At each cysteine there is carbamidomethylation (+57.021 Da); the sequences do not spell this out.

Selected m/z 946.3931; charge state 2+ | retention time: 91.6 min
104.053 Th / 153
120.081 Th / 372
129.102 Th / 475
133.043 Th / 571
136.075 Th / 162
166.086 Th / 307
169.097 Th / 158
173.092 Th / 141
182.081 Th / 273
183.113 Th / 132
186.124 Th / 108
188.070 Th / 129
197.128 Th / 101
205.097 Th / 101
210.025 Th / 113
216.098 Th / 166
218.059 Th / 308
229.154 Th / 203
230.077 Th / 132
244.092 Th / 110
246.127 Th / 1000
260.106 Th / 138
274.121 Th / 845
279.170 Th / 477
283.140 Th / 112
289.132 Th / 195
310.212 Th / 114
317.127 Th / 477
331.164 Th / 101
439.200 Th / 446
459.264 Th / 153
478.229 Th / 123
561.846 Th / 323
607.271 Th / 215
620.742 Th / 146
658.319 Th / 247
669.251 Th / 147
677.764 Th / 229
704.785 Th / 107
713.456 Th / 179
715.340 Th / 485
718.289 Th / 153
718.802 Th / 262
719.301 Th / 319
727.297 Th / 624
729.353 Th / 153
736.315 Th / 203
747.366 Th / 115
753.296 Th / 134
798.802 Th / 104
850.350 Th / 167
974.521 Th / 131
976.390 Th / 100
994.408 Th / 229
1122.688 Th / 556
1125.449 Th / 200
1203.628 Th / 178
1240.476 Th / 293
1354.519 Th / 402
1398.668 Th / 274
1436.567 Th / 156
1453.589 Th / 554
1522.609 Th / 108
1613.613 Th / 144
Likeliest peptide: KSDFEENGSMDNVCLF (0.99)
Error: -2.5 ppm
Share of listed intensity explained: 41%
Backbone bonds with an ion: 12 of 15
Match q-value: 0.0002
Protein match: V-type proton ATPase subunit B, brain isoform (ATP6V1B2, P21281)
Position in protein: 245-260
Measured neutral mass: 1890.772 Da
Residues whose order the peaks leave open: K1-D3, G8-S9
What each peak is: 104.053 imm(M); 120.081 imm(F); 133.043 imm(C(cam)); 166.086 y1+; 279.170 y2+; 331.164 b3+; 439.200 y3+; 478.229 b4+; 607.271 b5+; 620.742 b11++; 669.251 b12-NH3++; 677.764 b12++; 718.289 b13-H2O++; 727.297 b13++; 736.315 b6+; 798.802 b14-NH3++; 850.350 b7+; 976.390 b9-H2O+; 994.408 b9+; 1125.449 b10+; 1240.476 b11+; 1354.519 b12+; 1436.567 b13-NH3+; 1453.589 b13+; 1613.613 b14+

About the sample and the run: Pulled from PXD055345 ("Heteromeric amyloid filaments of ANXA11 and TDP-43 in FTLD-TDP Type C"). Material from Homo sapiens was analysed. Experimental condition: material: prefrontal cortex, sarkosyl-insoluble filament extract; clinical group: FTLD-TDP type C; extract: sarkosyl-insoluble, chymotrypsin digest; fraction: 2. The protein sample was treated with chymotrypsin for digestion. The measurements used Q Exactive Plus as the mass spectrometer and HCD for fragmentation.